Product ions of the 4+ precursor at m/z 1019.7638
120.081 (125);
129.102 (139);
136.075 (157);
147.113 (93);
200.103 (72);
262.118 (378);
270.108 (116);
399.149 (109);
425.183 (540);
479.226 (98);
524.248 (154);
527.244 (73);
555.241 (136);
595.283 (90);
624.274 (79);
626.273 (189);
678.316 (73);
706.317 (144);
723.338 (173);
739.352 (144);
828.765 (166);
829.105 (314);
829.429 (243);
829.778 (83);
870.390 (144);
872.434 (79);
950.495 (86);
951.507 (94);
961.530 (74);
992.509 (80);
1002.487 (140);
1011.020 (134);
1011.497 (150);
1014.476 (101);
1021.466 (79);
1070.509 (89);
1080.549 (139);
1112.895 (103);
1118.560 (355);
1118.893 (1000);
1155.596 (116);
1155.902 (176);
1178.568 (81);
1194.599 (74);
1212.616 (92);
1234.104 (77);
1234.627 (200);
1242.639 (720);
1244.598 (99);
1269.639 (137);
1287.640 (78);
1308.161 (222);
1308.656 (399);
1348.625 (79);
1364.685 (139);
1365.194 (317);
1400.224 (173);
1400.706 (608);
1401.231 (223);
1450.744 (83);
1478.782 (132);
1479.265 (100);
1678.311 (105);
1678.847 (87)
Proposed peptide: FNYVAQPGDEGVALMPNIGVYDKYSISWGYRPILDK, 90%
PTMs: none
Formula: C189H279N45O54S
Monoisotopic mass: 4075.0190 Da
Error: +1.7 ppm
Bonds covered: 13 of 35
Species: Cellulophaga lytica
Residues the ladder does not order: F1-N2, P7-V12, P16-I18, G19-W28, G29-I33, L34-D35
Fragment ions: 120.081 imm(F), 129.102 y1-H2O, 136.075 imm(Y), 147.113 y1, 262.118 b2, 270.108 internal-PGD, 399.149 internal-PGDE, 425.183 b3, 524.248 b4, 555.241 internal-PGDEGV, 595.283 b5, 706.317 b6-NH3, 723.338 b6, 828.765 y21+++, 829.105 y21+++ isotope, 872.434 y22+++, 961.530 y8, 1080.549 y18++, 1118.560 y30+++, 1118.893 y30+++ isotope, 1234.104 y21-NH3++, 1234.627 b33+++, 1242.639 y21++, 1308.161 y22++, 1308.656 y22++ isotope, 1348.625 b13, 1364.685 y23++, 1365.194 y23++ isotope, 1400.224 y24++

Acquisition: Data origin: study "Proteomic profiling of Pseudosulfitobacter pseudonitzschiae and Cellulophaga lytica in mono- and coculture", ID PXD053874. Species listed for the study: Cellulophaga lytica and Pseudosulfitobacter pseudonitzschiae. The digesting enzyme was trypsin. Instrument = Orbitrap Exploris 480; fragmentation = HCD.